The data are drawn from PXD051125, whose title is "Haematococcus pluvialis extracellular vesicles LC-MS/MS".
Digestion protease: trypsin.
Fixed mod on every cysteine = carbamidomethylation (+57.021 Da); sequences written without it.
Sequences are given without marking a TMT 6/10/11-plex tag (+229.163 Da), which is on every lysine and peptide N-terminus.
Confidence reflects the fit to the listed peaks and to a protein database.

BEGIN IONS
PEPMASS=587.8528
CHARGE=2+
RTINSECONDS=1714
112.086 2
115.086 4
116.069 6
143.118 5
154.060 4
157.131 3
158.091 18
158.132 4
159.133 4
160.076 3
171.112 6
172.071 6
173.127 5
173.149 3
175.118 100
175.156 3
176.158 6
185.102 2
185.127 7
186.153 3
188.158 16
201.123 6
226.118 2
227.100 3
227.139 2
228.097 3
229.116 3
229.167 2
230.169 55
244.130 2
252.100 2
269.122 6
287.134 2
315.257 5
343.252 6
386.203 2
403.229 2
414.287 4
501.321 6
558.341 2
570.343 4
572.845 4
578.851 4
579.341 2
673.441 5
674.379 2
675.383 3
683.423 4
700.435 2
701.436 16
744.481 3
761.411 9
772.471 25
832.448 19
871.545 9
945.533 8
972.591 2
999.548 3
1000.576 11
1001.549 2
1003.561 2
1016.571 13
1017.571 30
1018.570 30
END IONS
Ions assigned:
- y1 +R, 175.118
- y3 +VE, 403.229
- y6 +SLA, 674.379
- y7 +S, 761.411
- y8 +A, 832.448
- b1 +L, 343.252
- b2 +A, 414.287
- b3 +S, 501.321
- b5 +SL, 701.436
- b6 +A, 772.471
- b7 +V, 871.545
- b8 +E, 1000.576
- y1-NH3, 158.091
- y2-NH3, 287.134
- y3-NH3, 386.203
- b4-H2O, 570.343
- b5-H2O, 683.423
- a1, 315.257
- a5, 673.441
- a6, 744.481
- a8, 972.591
- precursor-H2O++, 578.851
- precursor-NH3++, 579.341
- internal-AV-CO, 143.118
- internal-LA-CO, 157.131
- internal-AV, 171.112
- internal-SL-CO, 173.127
- internal-LA, 185.127
- internal-SL, 201.123
- internal-VE, 229.116
- Imm-R-NH3, 112.086
- intact tag, 230.169
Candidates, best first:
1. LASSLAVER (prob. 0.99)
Modified residues: only the fixed ones; Formula: C48[13C]4H92N13[15N]O16; Calculated monoisotopic mass: 1173.6920 Da; Precursor error: -0.8 ppm; Matched intensity: 66%; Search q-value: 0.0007; From protein: T-complex protein 1 subunit eta (HaLaN_25134, A0A699ZW49); Position in protein: 62-70; Residues whose order the peaks leave open: S4-L5